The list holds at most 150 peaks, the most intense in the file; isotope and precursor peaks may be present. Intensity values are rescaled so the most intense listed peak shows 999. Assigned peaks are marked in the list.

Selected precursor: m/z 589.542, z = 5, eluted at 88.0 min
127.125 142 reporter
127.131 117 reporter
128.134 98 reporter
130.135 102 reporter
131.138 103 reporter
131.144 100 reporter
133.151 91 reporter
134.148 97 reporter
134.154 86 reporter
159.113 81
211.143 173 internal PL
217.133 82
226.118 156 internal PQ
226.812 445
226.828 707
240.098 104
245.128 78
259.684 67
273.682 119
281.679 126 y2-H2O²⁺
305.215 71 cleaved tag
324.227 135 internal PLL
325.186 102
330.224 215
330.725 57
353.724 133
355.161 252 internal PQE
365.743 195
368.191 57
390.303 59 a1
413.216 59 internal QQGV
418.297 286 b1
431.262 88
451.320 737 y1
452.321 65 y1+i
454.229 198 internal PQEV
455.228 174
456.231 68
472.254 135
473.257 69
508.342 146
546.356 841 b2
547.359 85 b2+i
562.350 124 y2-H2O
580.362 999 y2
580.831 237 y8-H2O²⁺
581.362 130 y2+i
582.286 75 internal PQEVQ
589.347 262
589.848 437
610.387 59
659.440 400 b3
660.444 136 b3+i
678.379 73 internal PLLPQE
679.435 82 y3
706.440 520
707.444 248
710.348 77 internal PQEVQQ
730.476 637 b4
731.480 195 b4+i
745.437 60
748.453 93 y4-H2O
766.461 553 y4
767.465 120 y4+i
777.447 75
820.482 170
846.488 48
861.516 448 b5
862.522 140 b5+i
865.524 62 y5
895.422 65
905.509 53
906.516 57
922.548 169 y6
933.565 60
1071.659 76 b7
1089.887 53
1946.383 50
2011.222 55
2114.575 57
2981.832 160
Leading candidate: [+304.2071]-LQLAMPLLPQEVQQQGVSVEK[+304.2071], 99%
Neutral mass: 2942.674 Da
Residues whose order the peaks leave open: P6-L7, L8-Q15

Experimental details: Enzyme used for proteolysis: trypsin. The instrument in this experiment was Orbitrap Fusion Lumos.